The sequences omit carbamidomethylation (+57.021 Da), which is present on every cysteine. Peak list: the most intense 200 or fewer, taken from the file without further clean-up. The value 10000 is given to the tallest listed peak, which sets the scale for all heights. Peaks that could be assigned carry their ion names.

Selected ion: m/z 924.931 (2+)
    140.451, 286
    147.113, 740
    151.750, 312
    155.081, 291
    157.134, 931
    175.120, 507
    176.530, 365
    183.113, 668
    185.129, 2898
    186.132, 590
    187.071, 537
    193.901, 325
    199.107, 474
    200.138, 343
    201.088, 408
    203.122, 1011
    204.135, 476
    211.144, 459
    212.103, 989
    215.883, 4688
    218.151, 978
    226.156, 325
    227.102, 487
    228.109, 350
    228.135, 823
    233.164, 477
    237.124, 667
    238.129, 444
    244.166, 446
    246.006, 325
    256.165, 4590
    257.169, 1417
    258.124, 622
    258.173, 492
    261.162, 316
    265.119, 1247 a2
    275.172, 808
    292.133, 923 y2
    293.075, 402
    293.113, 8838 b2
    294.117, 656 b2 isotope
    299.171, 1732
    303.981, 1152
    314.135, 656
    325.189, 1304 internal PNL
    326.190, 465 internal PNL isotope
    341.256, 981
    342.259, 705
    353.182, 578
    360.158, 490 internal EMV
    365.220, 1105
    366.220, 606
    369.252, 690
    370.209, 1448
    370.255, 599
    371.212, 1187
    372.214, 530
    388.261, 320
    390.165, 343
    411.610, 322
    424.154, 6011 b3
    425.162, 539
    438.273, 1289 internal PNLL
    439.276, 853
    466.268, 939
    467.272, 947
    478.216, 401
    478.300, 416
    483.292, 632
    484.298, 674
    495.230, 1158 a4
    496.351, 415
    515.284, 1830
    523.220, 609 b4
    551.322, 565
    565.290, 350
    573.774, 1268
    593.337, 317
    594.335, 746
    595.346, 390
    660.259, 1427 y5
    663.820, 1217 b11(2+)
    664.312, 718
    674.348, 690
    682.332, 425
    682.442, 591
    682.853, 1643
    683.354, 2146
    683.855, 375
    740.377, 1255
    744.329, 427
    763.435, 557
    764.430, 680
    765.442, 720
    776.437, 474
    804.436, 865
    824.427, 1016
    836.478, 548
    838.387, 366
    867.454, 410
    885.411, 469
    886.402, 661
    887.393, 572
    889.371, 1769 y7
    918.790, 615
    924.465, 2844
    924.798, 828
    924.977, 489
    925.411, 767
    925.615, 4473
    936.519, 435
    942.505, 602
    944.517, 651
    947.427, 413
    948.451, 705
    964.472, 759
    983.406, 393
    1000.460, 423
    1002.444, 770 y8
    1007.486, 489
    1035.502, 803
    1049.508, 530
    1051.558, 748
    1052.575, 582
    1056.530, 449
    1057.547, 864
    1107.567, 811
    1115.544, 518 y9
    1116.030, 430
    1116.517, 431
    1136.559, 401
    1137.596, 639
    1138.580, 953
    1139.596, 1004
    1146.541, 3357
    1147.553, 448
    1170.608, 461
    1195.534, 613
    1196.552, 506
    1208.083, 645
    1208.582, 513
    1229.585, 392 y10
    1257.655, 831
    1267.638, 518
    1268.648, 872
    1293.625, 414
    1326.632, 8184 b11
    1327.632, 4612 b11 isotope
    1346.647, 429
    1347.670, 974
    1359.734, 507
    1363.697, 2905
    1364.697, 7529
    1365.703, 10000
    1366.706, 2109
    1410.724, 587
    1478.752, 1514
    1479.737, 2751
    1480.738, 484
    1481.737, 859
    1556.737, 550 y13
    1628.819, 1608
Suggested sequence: YEMVPNLLTQHCACI
Conf.: 99%
Theoretical neutral mass: 1847.8368 Da; Share of listed intensity explained: 24%; Protein match: Inhibin alpha chain (INHA, P07994); Observed mass: 1847.847 Da; Stretches of unproven order: Y1-E2, T9-Q10, C12-A13, C14-I15

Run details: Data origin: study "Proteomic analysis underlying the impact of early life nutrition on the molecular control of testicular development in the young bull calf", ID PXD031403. Origin (species): Bos taurus. Digestion of the proteins employed trypsin. MS/MS on Q Exactive, fragmentation by HCD.